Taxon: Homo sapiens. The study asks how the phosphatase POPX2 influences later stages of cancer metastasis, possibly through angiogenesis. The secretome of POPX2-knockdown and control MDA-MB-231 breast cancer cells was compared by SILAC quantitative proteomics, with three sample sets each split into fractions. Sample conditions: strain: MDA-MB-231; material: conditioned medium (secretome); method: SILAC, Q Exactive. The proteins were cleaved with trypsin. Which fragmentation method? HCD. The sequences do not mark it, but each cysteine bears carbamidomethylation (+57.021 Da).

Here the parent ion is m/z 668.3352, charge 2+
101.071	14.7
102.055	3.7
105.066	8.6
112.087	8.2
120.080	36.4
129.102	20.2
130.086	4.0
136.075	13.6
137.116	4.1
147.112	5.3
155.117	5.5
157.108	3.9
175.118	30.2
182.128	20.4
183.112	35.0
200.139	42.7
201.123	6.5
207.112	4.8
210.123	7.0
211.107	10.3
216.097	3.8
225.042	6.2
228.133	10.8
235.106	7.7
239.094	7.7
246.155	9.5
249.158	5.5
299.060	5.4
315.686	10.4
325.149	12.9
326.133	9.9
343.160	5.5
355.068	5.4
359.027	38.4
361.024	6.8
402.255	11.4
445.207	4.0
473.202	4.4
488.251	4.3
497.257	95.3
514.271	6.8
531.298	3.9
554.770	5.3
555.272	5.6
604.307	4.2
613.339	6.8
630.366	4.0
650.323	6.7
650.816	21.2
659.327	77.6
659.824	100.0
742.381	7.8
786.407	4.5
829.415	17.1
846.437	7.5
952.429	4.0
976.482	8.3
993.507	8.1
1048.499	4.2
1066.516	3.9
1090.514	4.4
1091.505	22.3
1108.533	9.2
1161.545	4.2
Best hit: QVDFSEVERAR
Match probability: 99%
Other candidates: none found
Modified residues: none | Elemental formula: C56H90N18O20 | Monoisotopic mass: 1334.6579 Da | Precursor mass error: -1.5 ppm | Intensity explained: 72% | Protein: Plasminogen activator inhibitor 1 (SERPINE1, P05121) | Protein's organism: Homo sapiens
Assignments:
- 101.071: a1
- 102.055: imm(E)
- 112.087: imm(R-17)
- 120.080: imm(F)
- 157.108: y1-18
- 175.118: y1
- 200.139: a2
- 207.112: internal-FS-28
- 210.123: b2-18
- 211.107: b2-17
- 228.133: b2
- 235.106: internal-FS
- 246.155: y2
- 315.686: y5(2+)
- 325.149: b3-18
- 326.133: b3-17
- 343.160: b3
- 402.255: y3
- 473.202: b4-17
- 488.251: y8-18(2+)
- 497.257: y8(2+)
- 514.271: y4-17
- 531.298: y4
- 554.770: y9(2+)
- 555.272: y9(2+) M+1
- 604.307: y10(2+)
- 613.339: y5-17
- 630.366: y5
- 659.327: prec-18(2+)
- 659.824: prec-17(2+)
- 742.381: y6-17
- 829.415: y7-17
- 846.437: y7
- 976.482: y8-17
- 993.507: y8
- 1090.514: b9
- 1091.505: y9-17
- 1108.533: y9
- 1161.545: b10